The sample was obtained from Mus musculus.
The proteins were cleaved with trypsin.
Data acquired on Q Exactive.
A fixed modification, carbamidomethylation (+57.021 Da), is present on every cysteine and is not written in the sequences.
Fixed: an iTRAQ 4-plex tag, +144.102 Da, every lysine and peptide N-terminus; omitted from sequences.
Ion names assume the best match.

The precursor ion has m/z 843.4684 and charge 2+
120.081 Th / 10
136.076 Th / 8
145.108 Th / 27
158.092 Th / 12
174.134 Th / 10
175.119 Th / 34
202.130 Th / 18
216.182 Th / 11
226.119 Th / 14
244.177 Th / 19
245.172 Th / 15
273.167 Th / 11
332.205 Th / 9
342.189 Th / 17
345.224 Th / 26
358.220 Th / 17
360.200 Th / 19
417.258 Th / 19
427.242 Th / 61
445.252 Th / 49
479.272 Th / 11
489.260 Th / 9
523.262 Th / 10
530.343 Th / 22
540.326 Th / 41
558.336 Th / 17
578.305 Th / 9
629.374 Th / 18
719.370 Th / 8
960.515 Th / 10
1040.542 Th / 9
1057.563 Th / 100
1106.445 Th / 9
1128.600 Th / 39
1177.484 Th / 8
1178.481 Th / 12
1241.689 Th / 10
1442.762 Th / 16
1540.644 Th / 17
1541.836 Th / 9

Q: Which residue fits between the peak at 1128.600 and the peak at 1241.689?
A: The gap comes to 113.089. The residue that fits is leucine or isoleucine (L/I), residue mass 113.084.

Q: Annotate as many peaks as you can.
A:
175.119	y1+ +R
345.224	y3+ +GL
719.370	y7+
960.515	y10+ +GAI
1057.563	y11+ +P
1128.600	y12+ +A
1241.689	y13+ +L
1442.762	y15+ +NS
244.177	b1+ +V
358.220	b2+ +N
445.252	b3+ +S
558.336	b4+ +L
629.374	b5+ +A
158.092	y1-NH3+
1040.542	y11-NH3+
427.242	b3-H2O+
540.326	b4-H2O+
216.182	a1+
417.258	a3+
530.343	a4+
226.119	internal APG
145.108	tag ion

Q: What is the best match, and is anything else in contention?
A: VNSLAPGAISGTEGLR, 0.99

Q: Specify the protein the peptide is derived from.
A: Peroxisomal 2,4-dienoyl-CoA reductase [(3E)-enoyl-CoA-producing] (Decr2, Q9WV68), residues 203 to 218.

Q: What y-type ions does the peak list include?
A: y1, y3, y7, y10, y11, y12, y13 and y15.

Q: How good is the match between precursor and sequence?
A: Since the calculated m/z is 843.4688, the error works out to -0.4 ppm.

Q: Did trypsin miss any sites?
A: There are none.